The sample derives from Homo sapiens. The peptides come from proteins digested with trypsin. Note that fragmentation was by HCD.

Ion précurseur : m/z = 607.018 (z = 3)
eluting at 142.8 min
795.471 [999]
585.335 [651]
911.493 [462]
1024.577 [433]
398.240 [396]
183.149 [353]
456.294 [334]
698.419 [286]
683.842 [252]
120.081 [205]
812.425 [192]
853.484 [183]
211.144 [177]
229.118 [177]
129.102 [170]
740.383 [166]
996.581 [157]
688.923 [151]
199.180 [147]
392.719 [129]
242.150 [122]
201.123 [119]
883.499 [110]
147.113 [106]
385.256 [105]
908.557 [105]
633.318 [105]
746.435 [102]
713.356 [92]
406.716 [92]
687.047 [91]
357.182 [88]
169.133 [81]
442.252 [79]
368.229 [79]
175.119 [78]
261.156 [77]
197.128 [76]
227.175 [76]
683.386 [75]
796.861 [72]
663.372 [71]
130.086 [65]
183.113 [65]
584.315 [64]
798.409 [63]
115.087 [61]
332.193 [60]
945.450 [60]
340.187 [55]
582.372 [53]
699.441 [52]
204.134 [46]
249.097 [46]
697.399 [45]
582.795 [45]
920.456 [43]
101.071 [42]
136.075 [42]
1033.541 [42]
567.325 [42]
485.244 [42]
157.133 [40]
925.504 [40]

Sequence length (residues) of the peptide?
16 residues long.

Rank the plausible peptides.
LDVDNRVVLPIEAPIR
Chance of being right: 99%
Runners-up: none found

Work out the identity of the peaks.
175.119  y1
385.256  y3
456.294  y4
585.335  y5
698.419  y6
795.471  y7
398.240  y7^2
908.557  y8
688.923  y12^2
746.435  y13^2
853.484  y15^2
229.118  b2
713.356  b6
357.182  b6^2
812.425  b7
406.716  b7^2
911.493  b8
1024.577  b9
368.229  y3-17
567.325  y5-18
201.123  a2
883.499  a8
996.581  a9
183.149  internal LP-28
211.144  internal LP
340.187  internal PIE
485.244  internal VDNR

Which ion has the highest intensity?
Ion y7 is the peak at m/z 795.471: the last 7 residues (PIEAPIR), charge 1+.